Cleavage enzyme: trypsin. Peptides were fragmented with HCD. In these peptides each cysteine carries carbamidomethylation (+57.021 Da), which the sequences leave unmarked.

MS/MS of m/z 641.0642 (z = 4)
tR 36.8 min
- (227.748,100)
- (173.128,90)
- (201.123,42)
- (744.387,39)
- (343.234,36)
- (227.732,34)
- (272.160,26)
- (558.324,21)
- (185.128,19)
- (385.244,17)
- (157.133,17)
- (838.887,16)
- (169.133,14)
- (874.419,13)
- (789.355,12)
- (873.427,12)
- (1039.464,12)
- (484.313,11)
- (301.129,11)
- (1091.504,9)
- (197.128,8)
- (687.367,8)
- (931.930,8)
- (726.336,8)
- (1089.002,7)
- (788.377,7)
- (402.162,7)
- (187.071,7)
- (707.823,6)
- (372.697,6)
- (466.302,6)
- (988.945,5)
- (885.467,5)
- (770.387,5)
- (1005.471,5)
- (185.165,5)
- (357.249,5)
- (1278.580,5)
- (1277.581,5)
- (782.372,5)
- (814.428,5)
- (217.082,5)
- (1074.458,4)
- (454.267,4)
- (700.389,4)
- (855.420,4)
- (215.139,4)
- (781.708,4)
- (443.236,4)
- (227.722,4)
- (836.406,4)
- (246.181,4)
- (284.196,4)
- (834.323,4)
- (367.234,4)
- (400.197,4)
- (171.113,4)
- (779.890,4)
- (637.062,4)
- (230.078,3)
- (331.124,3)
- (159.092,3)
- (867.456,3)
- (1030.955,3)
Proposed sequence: TVALVTDNAVYHWSMEGESQPVK
Certainty: very strong
Formula: C113H173N29O37S | Theoretical neutral mass: 2560.2268 Da | Mass error: +0.4 ppm | Share of listed intensity explained: 72% | Neutral mass: 2560.228 Da | Cleavage: one end was not made by the enzyme | Residues whose order the peaks leave open: T1-V2, S14-M15, S19-Q20, V22-K23
Marked peaks:
157.133	internal AL-CO
159.092	W immonium
169.133	internal PV-CO
171.113	internal VA
173.128	a2
185.128	internal AL
187.071	internal EG
197.128	internal PV
201.123	b2
217.082	internal TD
230.078	internal DN
246.181	y2
272.160	b3
284.196	internal VAL
301.129	internal YH
331.124	internal TDN
343.234	y3
357.249	a4
367.234	b4-H2O
372.697	y7(2+)
385.244	b4
400.197	internal VYH
402.162	internal TDNA
454.267	y4-NH3
466.302	b5-H2O
484.313	b5
558.324	y5
687.367	y6
700.389	b7
707.823	y12(2+)
726.336	y19(3+)
744.387	y7
770.387	b14-H2O(2+)
789.355	y13(2+)
814.428	b8
838.887	y14(2+)
855.420	y8-H2O
867.456	b9-H2O
873.427	y8
885.467	b9
988.945	y17(2+)
1030.955	y18-NH3(2+)
1039.464	y18(2+)
1089.002	y19(2+)
1091.504	y10
1277.581	y11
1278.580	y11 iso1